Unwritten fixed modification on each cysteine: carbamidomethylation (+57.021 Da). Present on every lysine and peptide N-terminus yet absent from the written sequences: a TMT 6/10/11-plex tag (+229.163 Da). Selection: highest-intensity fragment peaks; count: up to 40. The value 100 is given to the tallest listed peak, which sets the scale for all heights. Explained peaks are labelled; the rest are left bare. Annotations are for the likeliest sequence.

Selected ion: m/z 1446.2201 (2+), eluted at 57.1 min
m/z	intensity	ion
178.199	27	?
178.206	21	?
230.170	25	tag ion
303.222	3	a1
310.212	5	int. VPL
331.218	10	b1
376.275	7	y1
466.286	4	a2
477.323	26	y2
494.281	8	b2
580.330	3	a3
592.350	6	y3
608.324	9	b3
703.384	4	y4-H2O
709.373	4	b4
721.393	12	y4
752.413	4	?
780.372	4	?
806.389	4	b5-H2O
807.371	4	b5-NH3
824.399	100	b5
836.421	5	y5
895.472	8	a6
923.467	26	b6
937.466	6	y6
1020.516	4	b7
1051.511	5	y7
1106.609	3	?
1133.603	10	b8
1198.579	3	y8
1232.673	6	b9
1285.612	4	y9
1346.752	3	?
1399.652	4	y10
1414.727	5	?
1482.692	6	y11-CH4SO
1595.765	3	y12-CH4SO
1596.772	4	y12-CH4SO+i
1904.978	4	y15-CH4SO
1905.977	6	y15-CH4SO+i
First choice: TYNTDVPLVLM[Oxidation]NSFNTDEDTK
Confidence: firm, 99%
Mods: oxidation on M11
Chemical formula: C120[13C]8H201N27[15N]2O44S
Share of listed intensity explained: 83%
Backbone bonds with an ion: 19 of 20
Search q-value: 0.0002
Protein match: UTP--glucose-1-phosphate uridylyltransferase (Ugp2, Q91ZJ5)
Position in protein: 152-172

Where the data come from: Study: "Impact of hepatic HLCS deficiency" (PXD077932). The sample material stems from Mus musculus. Conditions of this sample: run type: fraction series; material: liver; genotype: Hlcs floxed; time: 24 h fasted; tmt mix: eGFP-injected control and iCre-injected Hlcs liver knockout; fraction: 2. Digestion was done with trypsin. Precursors were fragmented using HCD; instrument: Orbitrap Fusion Lumos.